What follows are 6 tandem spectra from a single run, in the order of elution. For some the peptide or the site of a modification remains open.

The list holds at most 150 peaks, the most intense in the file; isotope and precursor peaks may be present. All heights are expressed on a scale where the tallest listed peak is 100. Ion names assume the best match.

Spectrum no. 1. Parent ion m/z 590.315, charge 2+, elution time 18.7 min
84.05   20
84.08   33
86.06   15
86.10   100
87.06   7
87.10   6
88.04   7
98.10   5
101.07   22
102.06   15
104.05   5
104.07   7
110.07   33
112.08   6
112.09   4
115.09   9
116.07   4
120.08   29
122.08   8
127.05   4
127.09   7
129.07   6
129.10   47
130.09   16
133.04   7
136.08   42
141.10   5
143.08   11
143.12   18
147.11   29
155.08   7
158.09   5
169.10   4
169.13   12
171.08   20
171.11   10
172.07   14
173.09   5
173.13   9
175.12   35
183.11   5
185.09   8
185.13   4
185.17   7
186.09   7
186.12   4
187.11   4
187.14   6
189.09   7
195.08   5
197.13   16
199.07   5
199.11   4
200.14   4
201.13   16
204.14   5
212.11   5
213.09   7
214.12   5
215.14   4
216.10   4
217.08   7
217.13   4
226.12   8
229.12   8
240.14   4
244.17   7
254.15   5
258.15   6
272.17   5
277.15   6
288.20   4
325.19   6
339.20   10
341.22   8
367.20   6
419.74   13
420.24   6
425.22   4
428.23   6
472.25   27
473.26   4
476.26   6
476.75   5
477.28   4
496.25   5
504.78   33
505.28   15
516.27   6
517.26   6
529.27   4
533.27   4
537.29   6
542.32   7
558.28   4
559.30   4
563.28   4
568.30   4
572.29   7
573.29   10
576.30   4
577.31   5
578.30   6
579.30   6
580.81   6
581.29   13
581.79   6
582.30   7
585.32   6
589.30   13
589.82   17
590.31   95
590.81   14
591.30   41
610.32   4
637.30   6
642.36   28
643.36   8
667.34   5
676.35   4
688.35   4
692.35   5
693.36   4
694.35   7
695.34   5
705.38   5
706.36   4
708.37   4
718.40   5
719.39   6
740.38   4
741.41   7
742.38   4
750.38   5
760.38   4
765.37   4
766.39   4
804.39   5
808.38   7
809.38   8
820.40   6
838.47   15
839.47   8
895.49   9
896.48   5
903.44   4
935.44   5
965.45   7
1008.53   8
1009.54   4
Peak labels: imm L/I = 86.10, imm N = 87.06, imm L/I M+1 = 87.10, y(1)-NH3 = 158.09, b(2) = 172.07, y(1) = 175.12, internal GPV = 254.15, y(2) = 272.17, y(8)++ = 419.74, y(8)++ M+1 = 420.24, y(4) = 472.25, y(4) M+1 = 473.26, y(10)++ = 504.78, y(10)++ M+1 = 505.28, p-H2O++ = 581.29, y(5) = 585.32, p++ = 590.31, p++ M+1 = 590.81, y(6) = 642.36, b(8) = 708.37, b(9)-NH3 = 804.39, y(8) = 838.47, y(9) = 895.49, y(9) M+1 = 896.48, y(10) = 1008.53, y(10) M+1 = 1009.54
Rank 1: GNP[Oxidation]GPVGIP[Oxidation]SPR
Assignment confidence: low, 60%
Not ruled out: GNP[Oxidation]GPVGIPSP[Oxidation]R (very low, 15%); other (very low, 25%)
Localization is not certain.

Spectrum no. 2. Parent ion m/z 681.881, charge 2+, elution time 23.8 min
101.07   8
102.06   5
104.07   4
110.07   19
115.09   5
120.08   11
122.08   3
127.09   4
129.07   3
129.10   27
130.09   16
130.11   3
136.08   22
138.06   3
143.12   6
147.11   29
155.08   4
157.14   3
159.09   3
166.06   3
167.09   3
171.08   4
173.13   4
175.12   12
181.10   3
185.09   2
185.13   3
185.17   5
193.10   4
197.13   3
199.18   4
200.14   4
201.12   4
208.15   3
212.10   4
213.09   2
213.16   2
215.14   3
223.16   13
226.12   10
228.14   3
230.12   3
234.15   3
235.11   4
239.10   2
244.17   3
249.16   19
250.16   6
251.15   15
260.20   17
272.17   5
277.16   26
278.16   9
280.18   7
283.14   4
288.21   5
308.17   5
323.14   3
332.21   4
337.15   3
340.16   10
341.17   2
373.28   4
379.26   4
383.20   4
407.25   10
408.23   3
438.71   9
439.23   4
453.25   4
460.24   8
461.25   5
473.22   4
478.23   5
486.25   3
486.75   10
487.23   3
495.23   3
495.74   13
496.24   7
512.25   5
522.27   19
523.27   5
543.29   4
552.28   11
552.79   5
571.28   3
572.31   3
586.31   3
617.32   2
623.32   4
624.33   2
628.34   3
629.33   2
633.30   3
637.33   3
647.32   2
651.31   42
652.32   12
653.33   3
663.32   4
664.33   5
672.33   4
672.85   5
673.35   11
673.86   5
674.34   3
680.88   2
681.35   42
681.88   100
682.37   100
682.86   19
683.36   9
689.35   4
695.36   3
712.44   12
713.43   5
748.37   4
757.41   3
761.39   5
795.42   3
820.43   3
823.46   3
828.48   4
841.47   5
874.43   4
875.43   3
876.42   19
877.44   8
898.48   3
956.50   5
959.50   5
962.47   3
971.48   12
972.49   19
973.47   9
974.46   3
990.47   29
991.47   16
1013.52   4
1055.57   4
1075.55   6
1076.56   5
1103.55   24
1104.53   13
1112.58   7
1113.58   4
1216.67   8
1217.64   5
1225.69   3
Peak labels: imm Q = 101.07, imm E = 102.06, imm H = 110.07, y(1)-H2O = 129.10, y(1)-NH3 = 130.09, y(1)-H2O M+1 = 130.11, y(1) = 147.11, a(1) = 167.09, y(2) = 260.20, a(2) = 280.18, b(2) = 308.17, internal PQN = 340.16, y(3) = 373.28, b(3) = 407.25, b(7)++ = 438.71, internal PQNL = 453.25, b(8)-NH3++ = 487.23, b(8)++ = 495.74, b(8)++ M+1 = 496.24, b(4) = 522.27, b(4) M+1 = 523.27, b(9)-H2O++ = 543.29, b(9)++ = 552.28, b(9)++ M+1 = 552.79, a(5) = 623.32, a(5) M+1 = 624.33, b(5)-H2O = 633.30, b(5) = 651.31, b(5) M+1 = 652.32, p-NH3++ = 673.35, p-NH3++ M+1 = 673.86, p++ = 681.88, p++ M+1 = 682.37, y(6) = 712.44, b(6) = 748.37, y(7)-H2O = 823.46, y(7) = 841.47, b(7) = 876.42, y(8) = 956.50, a(8) = 962.47, b(8) = 990.47, b(8) M+1 = 991.47, y(9) = 1055.57, b(9) = 1103.55
Rank 1: [Carbamidomethyl]-HLVDEPQNLIK
Assignment confidence: very low, 25%
Not ruled out: H[Carbamidomethyl]LVDEPQNLIK (very low, 25%); HLVD[Carbamidomethyl]EPQNLIK (very low, 15%); other (very low, 35%)
Localization is not certain.

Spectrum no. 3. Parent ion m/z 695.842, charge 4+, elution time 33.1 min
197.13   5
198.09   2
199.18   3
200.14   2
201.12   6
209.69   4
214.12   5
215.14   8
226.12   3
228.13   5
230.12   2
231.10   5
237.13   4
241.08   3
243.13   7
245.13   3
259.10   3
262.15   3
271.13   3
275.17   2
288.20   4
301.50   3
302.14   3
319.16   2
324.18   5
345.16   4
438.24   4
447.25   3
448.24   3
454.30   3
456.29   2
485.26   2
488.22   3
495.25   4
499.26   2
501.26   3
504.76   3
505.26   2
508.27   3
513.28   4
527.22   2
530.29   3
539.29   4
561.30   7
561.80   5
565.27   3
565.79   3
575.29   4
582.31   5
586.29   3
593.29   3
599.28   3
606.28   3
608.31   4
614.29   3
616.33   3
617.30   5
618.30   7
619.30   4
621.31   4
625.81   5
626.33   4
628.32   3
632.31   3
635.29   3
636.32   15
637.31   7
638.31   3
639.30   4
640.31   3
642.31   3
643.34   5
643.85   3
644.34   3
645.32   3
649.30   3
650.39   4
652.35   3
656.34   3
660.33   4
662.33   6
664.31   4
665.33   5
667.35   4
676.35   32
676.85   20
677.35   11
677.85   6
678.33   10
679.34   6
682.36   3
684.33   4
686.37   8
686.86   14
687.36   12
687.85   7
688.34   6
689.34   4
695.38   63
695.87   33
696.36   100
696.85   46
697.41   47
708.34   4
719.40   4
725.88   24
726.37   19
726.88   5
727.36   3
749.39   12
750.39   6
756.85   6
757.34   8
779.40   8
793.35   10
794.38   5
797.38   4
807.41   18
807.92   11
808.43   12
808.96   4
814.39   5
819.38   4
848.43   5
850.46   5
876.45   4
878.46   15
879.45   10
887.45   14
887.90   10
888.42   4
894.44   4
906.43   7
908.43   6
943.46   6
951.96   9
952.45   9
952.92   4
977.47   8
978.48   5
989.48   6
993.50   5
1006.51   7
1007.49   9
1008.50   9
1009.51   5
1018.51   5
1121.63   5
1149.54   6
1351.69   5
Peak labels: b(2) = 237.13, y(7)-H2O++ = 438.24, y(7)++ = 447.25, b(10)-H2O++ = 495.25, y(8)++ = 504.76, y(8)++ M+1 = 505.26, y(9)++ = 561.30, y(9)++ M+1 = 561.80, b(6) = 565.27, a(7) = 608.31, b(7)-H2O = 618.30, y(10)++ = 625.81, b(7) = 636.32, y(5) = 650.39, y(11)-H2O++ = 667.35, y(11)++ = 676.35, y(11)++ M+1 = 676.85, y(12)++ = 725.88, b(8) = 749.39, b(8) M+1 = 750.39, b(14)-H2O++ = 756.85, y(13)++ = 807.41, y(7)-NH3 = 876.45, b(9) = 878.46, b(9) M+1 = 879.45, y(23)+++ = 894.44, y(15)++ = 951.96, y(15)++ M+1 = 952.45, b(10)-H2O = 989.48, b(10) = 1007.49, y(8) = 1008.50, y(8) M+1 = 1009.51, y(11) = 1351.69
Rank 1: VHSPSGALEEC[Carbamidomethyl]YVTEIDQDK[Methyl]YAVR
Assignment confidence: fairly high, 85%
Not ruled out: other (very low, 15%)

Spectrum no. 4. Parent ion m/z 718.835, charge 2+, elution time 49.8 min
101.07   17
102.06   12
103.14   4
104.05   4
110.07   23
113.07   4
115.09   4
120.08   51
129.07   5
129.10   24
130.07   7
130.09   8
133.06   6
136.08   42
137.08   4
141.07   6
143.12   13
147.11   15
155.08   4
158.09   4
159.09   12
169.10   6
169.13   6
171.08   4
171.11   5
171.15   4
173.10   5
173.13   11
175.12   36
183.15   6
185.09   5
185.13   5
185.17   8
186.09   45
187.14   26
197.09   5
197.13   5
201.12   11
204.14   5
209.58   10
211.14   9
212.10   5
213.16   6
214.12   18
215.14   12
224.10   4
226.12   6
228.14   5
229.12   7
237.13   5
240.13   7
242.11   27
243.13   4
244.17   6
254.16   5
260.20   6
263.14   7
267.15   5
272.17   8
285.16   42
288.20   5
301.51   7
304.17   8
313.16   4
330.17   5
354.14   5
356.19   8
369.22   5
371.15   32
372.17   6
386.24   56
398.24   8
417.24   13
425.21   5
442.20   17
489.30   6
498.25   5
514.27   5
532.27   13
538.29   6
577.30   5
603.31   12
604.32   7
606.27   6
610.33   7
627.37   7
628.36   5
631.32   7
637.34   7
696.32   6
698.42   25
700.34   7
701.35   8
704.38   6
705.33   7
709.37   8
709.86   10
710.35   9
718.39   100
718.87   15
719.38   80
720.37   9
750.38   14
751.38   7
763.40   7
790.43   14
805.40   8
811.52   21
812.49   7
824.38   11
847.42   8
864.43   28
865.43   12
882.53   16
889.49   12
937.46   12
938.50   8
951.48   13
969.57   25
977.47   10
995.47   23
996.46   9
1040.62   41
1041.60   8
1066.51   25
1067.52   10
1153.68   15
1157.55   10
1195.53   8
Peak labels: imm E = 102.06, imm M = 104.05, imm F = 120.08, y(1)-NH3 = 158.09, y(1) = 175.12, a(2) = 214.12, b(2)-H2O = 224.10, b(2) = 242.11, y(2) = 304.17, b(3) = 371.15, y(3) = 417.24, b(4) = 442.20, y(4)-H2O = 514.27, y(4) = 532.27, y(5) = 603.31, y(6) = 750.38, y(6) M+1 = 751.38, y(7) = 864.43, y(7) M+1 = 865.43, y(8)-H2O = 977.47, y(8) = 995.47, y(9) = 1066.51, y(10) = 1195.53
Rank 1: [Formyl]-NVEAMNFADIER
Assignment confidence: fairly high, 85%
Not ruled out: other (very low, 15%)
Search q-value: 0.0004

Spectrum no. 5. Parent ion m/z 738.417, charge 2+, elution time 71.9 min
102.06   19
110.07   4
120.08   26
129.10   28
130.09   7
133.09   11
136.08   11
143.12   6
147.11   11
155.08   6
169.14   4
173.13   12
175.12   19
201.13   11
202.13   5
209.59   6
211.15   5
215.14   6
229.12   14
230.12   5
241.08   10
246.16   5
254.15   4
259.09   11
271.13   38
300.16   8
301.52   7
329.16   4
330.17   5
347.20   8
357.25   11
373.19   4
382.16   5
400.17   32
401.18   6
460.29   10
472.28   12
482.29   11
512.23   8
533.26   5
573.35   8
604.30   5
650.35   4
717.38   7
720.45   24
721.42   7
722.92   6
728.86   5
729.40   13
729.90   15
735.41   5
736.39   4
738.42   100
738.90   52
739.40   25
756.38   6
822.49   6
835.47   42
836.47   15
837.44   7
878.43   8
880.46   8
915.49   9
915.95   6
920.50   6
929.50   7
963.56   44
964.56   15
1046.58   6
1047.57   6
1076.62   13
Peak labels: imm E = 102.06, imm F = 120.08, y(1) = 175.12, internal EE-H2O = 241.08, y(2) = 246.16, internal EE = 259.09, b(2) = 271.13, y(3)-NH3 = 330.17, y(3) = 347.20, b(3)-H2O = 382.16, b(3) = 400.17, b(3) M+1 = 401.18, y(4) = 460.29, y(8)++ = 482.29, y(6) = 720.45, p-H2O++ = 729.40, p-NH3++ = 729.90, b(6) = 756.38, y(7) = 835.47, y(8) = 963.56, y(8) M+1 = 964.56
Rank 1: [Formyl]-IEEIKDFLLTAR
Assignment confidence: fairly high, 85%
Not ruled out: other (very low, 15%)
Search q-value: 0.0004

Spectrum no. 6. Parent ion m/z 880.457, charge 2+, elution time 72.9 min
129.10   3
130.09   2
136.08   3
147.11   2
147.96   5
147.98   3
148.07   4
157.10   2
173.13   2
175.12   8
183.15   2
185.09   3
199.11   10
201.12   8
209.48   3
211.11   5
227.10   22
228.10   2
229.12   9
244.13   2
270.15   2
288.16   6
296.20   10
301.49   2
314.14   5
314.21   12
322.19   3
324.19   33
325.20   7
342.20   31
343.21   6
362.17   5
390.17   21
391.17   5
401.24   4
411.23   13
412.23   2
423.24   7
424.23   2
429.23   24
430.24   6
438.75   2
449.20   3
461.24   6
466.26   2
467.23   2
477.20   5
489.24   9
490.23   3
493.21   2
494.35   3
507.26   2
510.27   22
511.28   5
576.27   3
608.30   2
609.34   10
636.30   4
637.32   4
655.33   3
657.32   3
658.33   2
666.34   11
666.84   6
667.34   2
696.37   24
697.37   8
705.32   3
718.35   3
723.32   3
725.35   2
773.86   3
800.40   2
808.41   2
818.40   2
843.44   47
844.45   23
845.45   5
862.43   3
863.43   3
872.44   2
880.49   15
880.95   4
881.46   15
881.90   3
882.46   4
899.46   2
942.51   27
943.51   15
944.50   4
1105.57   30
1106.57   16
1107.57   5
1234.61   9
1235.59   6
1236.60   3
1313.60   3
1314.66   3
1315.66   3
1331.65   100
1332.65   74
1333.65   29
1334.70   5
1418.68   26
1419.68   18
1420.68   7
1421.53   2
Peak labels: imm Y = 136.08, y(1) = 175.12, internal SP = 185.09, internal PE-CO = 199.11, a(2) = 201.12, b(2)-H2O = 211.11, internal PE = 227.10, internal PE M+1 = 228.10, b(2) = 229.12, internal SLS-H2O = 270.15, internal SLS = 288.16, internal SPE = 314.14, a(3) = 314.21, y(2) = 322.19, b(3)-H2O = 324.19, b(3)-H2O M+1 = 325.20, b(3) = 342.20, b(3) M+1 = 343.21, internal PEY = 390.17, internal PEY M+1 = 391.17, a(4) = 401.24, b(4)-H2O = 411.23, b(4)-H2O M+1 = 412.23, y(3) = 423.24, b(4) = 429.23, b(4) M+1 = 430.24, internal SPEY = 477.20, internal PEYV = 489.24, y(4) = 510.27, y(4) M+1 = 511.28, y(5) = 609.34, internal PEYVF = 636.30, b(6)-H2O = 637.32, b(6) = 655.33, y(11)-H2O++ = 657.32, y(11)++ = 666.34, y(6) = 696.37, y(6) M+1 = 697.37, b(7) = 818.40, y(7) = 843.44, y(7) M+1 = 844.45, y(7) M+2 = 845.45, b(8)-H2O = 899.46, y(8) = 942.51, y(8) M+1 = 943.51, y(9) = 1105.57, y(9) M+1 = 1106.57, y(9) M+2 = 1107.57, y(10) = 1234.61, y(11)-NH3 = 1314.66, y(11)-NH3 M+1 = 1315.66, y(11) = 1331.65, y(11) M+1 = 1332.65, y(11) M+2 = 1333.65, y(12) = 1418.68, y(12) M+1 = 1419.68, y(12) M+2 = 1420.68
Rank 1: [Formyl]-ISLSPEYVFSVSTFR
Assignment confidence: medium, 80%
Not ruled out: IS[Formyl]LSPEYVFSVSTFR (very low, 5%); other (very low, 15%)
Localization is not certain.

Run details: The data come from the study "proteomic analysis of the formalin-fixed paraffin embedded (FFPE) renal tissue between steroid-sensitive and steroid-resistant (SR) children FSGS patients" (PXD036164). Source organism: Homo sapiens. Sample details: material: kidney biopsy, formalin-fixed paraffin-embedded; clinical group: focal segmental glomerulosclerosis (children). The enzyme used for digestion was trypsin. Spectra were acquired by HCD fragmentation; the instrument was Q Exactive HF.